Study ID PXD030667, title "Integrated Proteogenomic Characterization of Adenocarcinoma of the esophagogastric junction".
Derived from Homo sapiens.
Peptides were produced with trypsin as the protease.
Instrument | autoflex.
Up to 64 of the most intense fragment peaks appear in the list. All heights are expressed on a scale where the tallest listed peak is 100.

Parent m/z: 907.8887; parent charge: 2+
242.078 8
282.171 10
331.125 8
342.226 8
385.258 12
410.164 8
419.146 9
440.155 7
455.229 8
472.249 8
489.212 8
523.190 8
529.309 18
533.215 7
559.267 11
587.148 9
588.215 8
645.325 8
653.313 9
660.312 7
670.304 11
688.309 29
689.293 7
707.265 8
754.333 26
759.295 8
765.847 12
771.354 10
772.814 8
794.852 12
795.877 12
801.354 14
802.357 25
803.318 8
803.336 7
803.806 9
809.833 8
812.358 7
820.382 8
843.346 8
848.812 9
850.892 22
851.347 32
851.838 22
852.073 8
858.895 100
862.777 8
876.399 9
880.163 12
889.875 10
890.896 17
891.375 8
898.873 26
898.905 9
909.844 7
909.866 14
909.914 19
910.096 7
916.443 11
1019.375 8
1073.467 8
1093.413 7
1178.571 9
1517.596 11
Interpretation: LPSSSS(ph)EMGSQDGSPLR
Probability correct: 50%
Alternatives: LPSSS(ph)SEMGSQDGSPLR (20%); LPSS(ph)SSEMGSQDGSPLR (15%); LPSSSSEMGS(ph)QDGSPLR (5%)
The peaks do not settle the modification site.
From protein: Glutathione hydrolase 7 (GGT7, Q9UJ14)
Residues: 70-86
Protein's organism: Homo sapiens
Measured neutral mass: 1813.763 Da
Peak annotations for the leading candidate:
858.895	precursor-H3PO4(2+)
851.347	y16(2+)
898.873	precursor-H2O(2+)
802.357	y16-H3PO4(2+)
529.309	y5
801.354	b8-H3PO4
385.258	y3
916.443	y9
670.304	b7-H3PO4
1517.596	y14
331.125	int SQD
707.265	y13-NH3(2+)
1073.467	b11-H3PO4
472.249	b5
759.295	y14(2+)